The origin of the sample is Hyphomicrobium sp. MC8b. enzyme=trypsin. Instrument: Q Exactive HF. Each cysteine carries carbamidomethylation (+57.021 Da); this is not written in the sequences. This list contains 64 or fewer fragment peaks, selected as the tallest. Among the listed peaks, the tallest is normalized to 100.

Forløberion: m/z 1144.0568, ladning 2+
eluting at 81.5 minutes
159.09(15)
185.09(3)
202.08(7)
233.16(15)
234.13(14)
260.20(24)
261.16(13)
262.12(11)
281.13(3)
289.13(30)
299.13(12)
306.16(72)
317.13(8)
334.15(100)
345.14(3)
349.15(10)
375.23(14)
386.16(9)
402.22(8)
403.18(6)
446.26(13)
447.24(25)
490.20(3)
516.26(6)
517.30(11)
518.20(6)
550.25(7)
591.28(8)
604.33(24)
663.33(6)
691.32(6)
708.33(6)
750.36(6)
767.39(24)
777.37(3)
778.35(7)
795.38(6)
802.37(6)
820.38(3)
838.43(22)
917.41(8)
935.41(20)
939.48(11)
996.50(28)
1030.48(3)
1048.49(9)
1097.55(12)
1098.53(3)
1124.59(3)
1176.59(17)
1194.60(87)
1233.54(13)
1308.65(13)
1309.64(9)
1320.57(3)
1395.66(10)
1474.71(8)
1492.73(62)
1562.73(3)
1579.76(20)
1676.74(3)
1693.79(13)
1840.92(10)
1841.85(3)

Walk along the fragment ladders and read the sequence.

Precursor record: m/z 1144.0568 | charge 2+ | neutral mass 2286.099 Da.

y series, read from the C-terminus, starting from water plus a proton (19.018):
y2 260.20: +241.18 = a gap consistent with K + L/I
y3 375.23: +115.03 = D
y4 446.26: +71.03 = A
y5 517.30: +71.04 = A
y6 604.33: +87.03 = S
y7 767.39: +163.06 = Y
y8 838.43: +71.04 = A
y9 939.48: +101.05 = T
y10 996.50: +57.02 = G
y11 1097.55: +101.05 = T
y12 1194.60: +97.05 = P
y13 1308.65: +114.05 = N
y14 1395.66: +87.01 = S
y15 1492.73: +97.07 = P
y16 1579.76: +87.03 = S
y17 1693.79: +114.03 = N
From: last y ion; to: whole peptide (MH+); difference: 593.32 = a stretch of undetermined residues

b-ion ladder, read starting at the N-terminus, from a single proton (1.007):
b2 334.15: +333.14 = a gap consistent with F + W
b3 447.24: +113.09 = L/I
b ion 795.38: +348.14 = a stretch of undetermined residues
b ion 1841.85: +1046.47 = a stretch of undetermined residues

Joining the ladders at b 447.24 and y 1693.79: 147.08 = F

The steps fix [333.14 Da]LFNSPSNPTGTAYSAAD[241.18 Da], where a mass stands for residues that they leave open. Read L as L or I.

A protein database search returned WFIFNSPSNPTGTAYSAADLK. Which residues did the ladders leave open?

Gap 333.14 -> WF (333.148)
Gap 241.18 -> LK (241.179)
The peptide's calculated mass is 2286.096 Da.

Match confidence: 0.99
Peaks accounted for:
mz,ion
260.20,y2
375.23,y3
446.26,y4
517.30,y5
604.33,y6
767.39,y7
838.43,y8
939.48,y9
996.50,y10
1097.55,y11
1194.60,y12
1308.65,y13
1395.66,y14
1492.73,y15
1579.76,y16
1693.79,y17
334.15,b2
447.24,b3
795.38,b6
1841.85,b17
750.36,y7-NH3
1176.59,y12-H2O
1474.71,y15-H2O
1562.73,y16-NH3
691.32,b5-NH3
777.37,b6-H2O
778.35,b6-NH3
306.16,a2
185.09,internal SP
202.08,internal NS
233.16,internal FI-CO
261.16,internal FI
262.12,internal FN
281.13,internal NSP-H2O
299.13,internal NSP
345.14,internal SAAD
349.15,internal FNS
591.28,internal PTGTAY
159.09,imm(W)